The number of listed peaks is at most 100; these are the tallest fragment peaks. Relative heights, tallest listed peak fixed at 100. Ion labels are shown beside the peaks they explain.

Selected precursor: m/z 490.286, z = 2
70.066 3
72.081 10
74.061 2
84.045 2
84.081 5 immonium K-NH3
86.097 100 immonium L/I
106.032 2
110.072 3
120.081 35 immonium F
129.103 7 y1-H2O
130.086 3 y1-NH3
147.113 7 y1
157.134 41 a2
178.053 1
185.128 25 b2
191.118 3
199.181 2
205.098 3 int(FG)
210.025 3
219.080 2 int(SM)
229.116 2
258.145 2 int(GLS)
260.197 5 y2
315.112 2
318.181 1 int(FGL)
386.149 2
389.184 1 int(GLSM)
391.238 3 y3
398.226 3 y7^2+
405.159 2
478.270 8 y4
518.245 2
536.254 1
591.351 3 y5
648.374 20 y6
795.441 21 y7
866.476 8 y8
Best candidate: LAFGLSMLK (99%)
Mods: none | Calculated monoisotopic mass: 978.5572 Da | Matched intensity: 87% | Bond coverage: 8 of 8 | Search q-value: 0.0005 | From protein: Bleomycin hydrolase (NEMVEDRAFT_v1g86594, A7RM23) | Organism: Nematostella vectensis | Neutral mass: 978.557 Da | Residues whose order the peaks leave open: none

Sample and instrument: Species sampled: Nematostella vectensis. Digested with trypsin. Instrument for these spectra: Q Exactive. Fragments with a clear isotope pattern were recalculated as singly charged ions.